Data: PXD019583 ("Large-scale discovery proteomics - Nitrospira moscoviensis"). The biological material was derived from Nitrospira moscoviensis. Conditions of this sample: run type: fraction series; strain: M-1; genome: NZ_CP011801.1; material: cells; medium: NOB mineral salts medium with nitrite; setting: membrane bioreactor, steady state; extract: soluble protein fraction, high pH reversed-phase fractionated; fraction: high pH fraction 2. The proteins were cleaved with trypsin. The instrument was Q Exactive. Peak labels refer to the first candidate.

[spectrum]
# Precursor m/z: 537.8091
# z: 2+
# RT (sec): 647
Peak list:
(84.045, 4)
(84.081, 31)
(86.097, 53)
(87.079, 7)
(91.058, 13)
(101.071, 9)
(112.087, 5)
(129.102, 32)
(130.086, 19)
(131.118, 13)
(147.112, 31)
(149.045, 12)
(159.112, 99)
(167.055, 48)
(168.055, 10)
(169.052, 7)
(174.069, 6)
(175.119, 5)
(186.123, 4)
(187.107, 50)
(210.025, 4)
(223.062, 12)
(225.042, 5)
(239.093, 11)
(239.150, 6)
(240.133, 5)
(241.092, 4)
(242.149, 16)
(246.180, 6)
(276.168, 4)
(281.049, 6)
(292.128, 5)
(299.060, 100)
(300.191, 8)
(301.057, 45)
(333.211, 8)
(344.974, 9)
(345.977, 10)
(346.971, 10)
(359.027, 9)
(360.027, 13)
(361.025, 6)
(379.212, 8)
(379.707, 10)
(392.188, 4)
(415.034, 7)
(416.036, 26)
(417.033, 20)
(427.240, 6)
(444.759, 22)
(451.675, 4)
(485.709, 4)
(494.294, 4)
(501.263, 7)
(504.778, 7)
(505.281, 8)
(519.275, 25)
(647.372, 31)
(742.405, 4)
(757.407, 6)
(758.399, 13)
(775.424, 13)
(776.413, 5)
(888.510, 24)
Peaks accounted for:
E-H2O immonium: 84.045
K-NH3 immonium: 84.081
L/I immonium: 86.097
Q immonium: 101.071
y1-H2O+: 129.102
y1-NH3+: 130.086
y1+: 147.112
a2+: 159.112
int. KG: 186.123
b2+: 187.107
int. LQ: 242.149
y2+: 246.180
b3+: 300.191
y3+: 333.211
y7-H2O++: 379.212
y7-NH3++: 379.707
y8++: 444.759
y9++: 494.294
y5-H2O+: 501.263
y5+: 519.275
y6+: 647.372
b7+: 742.405
y7-NH3+: 758.399
y7+: 775.424
y8+: 888.510
Top hit: SVLQKGESVK (prob. 99%)
Modified residues: none | Elemental formula: C46H83N13O16 | Theoretical neutral mass: 1073.6081 Da | Precursor error: -4.1 ppm | Cleavages seen: 8 of 9 | Source protein: Integration host factor subunit alpha (ihfA, A0A0K2GJN3) | Taxon: Nitrospira moscoviensis | Precursor neutral mass: 1073.604 Da